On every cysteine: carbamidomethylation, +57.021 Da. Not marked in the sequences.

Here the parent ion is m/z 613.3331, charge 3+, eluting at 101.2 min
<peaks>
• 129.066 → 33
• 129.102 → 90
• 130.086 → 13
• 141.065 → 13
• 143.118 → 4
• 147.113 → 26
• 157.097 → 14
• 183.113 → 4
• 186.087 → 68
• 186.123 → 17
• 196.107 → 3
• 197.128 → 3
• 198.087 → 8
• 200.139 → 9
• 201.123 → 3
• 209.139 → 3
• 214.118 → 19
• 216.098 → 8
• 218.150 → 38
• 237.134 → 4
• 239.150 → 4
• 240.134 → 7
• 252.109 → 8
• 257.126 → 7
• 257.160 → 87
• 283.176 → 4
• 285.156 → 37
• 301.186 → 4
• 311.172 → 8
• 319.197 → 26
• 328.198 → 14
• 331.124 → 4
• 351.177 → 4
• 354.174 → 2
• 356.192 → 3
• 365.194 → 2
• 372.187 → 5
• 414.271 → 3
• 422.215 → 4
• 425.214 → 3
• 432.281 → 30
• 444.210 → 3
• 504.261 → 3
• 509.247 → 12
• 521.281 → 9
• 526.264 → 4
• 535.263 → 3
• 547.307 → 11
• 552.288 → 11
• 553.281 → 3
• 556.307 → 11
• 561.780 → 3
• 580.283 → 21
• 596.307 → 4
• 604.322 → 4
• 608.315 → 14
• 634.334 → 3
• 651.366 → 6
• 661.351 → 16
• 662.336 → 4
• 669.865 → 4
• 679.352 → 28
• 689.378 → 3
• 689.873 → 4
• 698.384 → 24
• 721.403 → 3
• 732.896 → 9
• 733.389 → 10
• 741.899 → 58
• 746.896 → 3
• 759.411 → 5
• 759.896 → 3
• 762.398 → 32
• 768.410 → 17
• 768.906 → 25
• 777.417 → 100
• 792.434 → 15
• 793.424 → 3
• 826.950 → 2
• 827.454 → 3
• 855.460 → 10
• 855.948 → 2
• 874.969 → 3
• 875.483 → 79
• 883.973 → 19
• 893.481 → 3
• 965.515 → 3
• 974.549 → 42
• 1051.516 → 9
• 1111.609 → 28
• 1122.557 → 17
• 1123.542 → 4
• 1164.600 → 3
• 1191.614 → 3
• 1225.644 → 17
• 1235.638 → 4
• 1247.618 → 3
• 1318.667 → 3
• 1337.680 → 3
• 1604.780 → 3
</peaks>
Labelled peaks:
| m/z | ion |
|---|---|
| 147.113 | y1 |
| 218.150 | y2 |
| 319.197 | y3 |
| 432.281 | y4 |
| 547.307 | y5 |
| 661.351 | y6 |
| 762.398 | y7 |
| 875.483 | y8 |
| 974.549 | y9 |
| 1111.609 | y10 |
| 556.307 | y10^2 |
| 1225.644 | y11 |
| 669.865 | y12^2 |
| 698.384 | y13^2 |
| 741.899 | y14^2 |
| 777.417 | y15^2 |
| 826.950 | y16^2 |
| 855.460 | y17^2 |
| 883.973 | y18^2 |
| 129.066 | b2 |
| 186.087 | b3 |
| 285.156 | b4 |
| 356.192 | b5 |
| 129.102 | y1-18 |
| 130.086 | y1-17 |
| 200.139 | y2-18 |
| 201.123 | y2-17 |
| 301.186 | y3-18 |
| 414.271 | y4-18 |
| 604.322 | y11-18^2 |
| 689.378 | y13-18^2 |
| 689.873 | y13-17^2 |
| 732.896 | y14-18^2 |
| 733.389 | y14-17^2 |
| 768.410 | y15-18^2 |
| 768.906 | y15-17^2 |
| 874.969 | y18-18^2 |
| 425.214 | b6-18 |
| 257.160 | a4 |
| 328.198 | a5 |
| 157.097 | int(GV) |
| 198.087 | int(TN-18) |
| 209.139 | int(HV-28) |
| 214.118 | int(GGV) |
| 216.098 | int(TN) |
| 237.134 | int(HV) |
| 252.109 | int(NH) |
| 331.124 | int(TND) |
| 351.177 | int(NHV) |
| 365.194 | int(LNH) |
| 372.187 | int(SGLN) |
| 422.215 | int(GLNH) |
| 444.210 | int(LTND) |
| 827.454 | y16^2 13C |
Leading candidate: AGGVASGLNHVLTNDLTAK
How sure: near certain
Mods: none; Elemental formula: C78H132N24O27; Precursor error: +4.4 ppm; Organism: Mus musculus; Precursor neutral mass: 1836.977 Da; Order not shown by the fragments: none

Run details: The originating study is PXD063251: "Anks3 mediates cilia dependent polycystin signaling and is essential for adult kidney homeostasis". Sample species: Mus musculus. Sample conditions: strain: Pkd1 flox/flox; Pax8rtTA; TetOCre; material: primary kidney cell culture; extract: anti-Anks3 immunoprecipitate, 75 kDa gel band. The digestion used trypsin. Run on Q Exactive Plus.